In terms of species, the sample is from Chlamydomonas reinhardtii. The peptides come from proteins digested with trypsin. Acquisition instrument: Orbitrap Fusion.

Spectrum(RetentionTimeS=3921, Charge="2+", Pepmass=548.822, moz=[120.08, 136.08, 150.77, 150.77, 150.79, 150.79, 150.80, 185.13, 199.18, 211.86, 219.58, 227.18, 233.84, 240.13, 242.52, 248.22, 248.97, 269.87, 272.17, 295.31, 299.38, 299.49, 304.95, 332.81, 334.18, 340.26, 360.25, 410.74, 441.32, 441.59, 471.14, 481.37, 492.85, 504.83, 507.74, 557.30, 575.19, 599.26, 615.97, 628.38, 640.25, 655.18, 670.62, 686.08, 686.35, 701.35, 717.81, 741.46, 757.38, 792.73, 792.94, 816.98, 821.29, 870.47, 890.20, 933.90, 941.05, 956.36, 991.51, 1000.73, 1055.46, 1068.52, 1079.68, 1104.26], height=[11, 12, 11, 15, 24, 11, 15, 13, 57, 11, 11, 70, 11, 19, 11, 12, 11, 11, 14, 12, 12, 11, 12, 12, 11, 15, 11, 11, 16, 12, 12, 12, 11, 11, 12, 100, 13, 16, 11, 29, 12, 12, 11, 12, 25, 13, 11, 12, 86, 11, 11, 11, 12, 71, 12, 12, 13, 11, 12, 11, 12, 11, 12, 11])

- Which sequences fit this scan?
  LLLAEPSTPR
Probability: 0.99

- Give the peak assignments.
  y5 557.30 | y7 757.38 | y8 870.47 | b2 227.18 | a2 199.18 | y6 686.35 | b3 340.26 | y2 272.17

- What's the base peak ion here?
  mz=557.30; ion=y5; description=the last 5 residues (PSTPR), charge 1+

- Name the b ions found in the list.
  b2 and b3.

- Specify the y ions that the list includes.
  y2, y5, y6, y7 and y8.